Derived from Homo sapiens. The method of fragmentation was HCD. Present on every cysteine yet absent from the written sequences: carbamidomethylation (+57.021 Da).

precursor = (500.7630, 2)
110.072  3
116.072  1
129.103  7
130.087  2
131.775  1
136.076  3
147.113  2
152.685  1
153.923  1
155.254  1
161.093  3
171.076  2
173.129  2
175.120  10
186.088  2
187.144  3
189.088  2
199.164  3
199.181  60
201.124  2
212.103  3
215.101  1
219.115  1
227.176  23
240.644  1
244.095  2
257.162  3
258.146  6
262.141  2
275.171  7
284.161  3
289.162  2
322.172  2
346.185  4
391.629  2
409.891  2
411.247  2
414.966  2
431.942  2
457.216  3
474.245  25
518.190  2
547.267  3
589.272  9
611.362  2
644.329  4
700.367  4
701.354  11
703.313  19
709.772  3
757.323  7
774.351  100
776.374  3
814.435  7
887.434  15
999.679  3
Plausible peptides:
1) ILANDQGNR (0.50)
2) IIANDQGNR (0.50)
Neutral mass: 999.511 Da
Peak assignments (best match):
110.072  3 <?>
116.072  1 <?>
129.103  7 <?>
130.087  2 <?>
131.775  1 <?>
136.076  3 <?>
147.113  2 <?>
152.685  1 <?>
153.923  1 <?>
155.254  1 <?>
161.093  3 <?>
171.076  2 <?>
173.129  2 <?>
175.120  10 <y1>
186.088  2 <int. AN>
187.144  3 <?>
189.088  2 <?>
199.164  3 <?>
199.181  60 <a2>
201.124  2 <?>
212.103  3 <?>
215.101  1 <?>
219.115  1 <?>
227.176  23 <b2>
240.644  1 <?>
244.095  2 <int. DQ>
257.162  3 <?>
258.146  6 <?>
262.141  2 <?>
275.171  7 <?>
284.161  3 <?>
289.162  2 <y2>
322.172  2 <?>
346.185  4 <y3>
391.629  2 <?>
409.891  2 <?>
411.247  2 <?>
414.966  2 <?>
431.942  2 <?>
457.216  3 <y4-NH3>
474.245  25 <y4>
518.190  2 <?>
547.267  3 <?>
589.272  9 <y5>
611.362  2 <?>
644.329  4 <?>
700.367  4 <?>
701.354  11 <?>
703.313  19 <y6>
709.772  3 <?>
757.323  7 <y7-NH3>
774.351  100 <y7>
776.374  3 <?>
814.435  7 <?>
887.434  15 <y8>
999.679  3 <?>